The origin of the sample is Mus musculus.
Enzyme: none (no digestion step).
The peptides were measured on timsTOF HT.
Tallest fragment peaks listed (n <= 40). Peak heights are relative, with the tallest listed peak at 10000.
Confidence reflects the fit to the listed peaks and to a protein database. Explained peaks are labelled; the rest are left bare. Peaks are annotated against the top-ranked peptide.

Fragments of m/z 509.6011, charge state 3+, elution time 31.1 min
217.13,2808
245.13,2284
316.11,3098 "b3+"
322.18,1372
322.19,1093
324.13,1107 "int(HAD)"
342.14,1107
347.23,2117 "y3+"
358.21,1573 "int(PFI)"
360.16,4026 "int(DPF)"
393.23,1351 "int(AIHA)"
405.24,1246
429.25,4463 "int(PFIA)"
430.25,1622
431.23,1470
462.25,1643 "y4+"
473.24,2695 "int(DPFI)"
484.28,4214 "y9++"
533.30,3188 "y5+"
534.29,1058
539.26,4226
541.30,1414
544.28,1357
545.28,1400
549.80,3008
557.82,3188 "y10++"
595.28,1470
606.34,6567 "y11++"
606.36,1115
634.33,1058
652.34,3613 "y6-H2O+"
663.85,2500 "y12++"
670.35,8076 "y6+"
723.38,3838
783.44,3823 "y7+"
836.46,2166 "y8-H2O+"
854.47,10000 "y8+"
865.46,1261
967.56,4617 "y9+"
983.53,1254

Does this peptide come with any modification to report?
Negative.

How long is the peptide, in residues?
Length: 14 residues.

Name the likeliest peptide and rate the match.
AEDPFIAIHADSKL (0.99)

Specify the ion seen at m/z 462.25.
The identity of the m/z 462.25 peak is y4+: the last 4 residues (DSKL), charge 1+.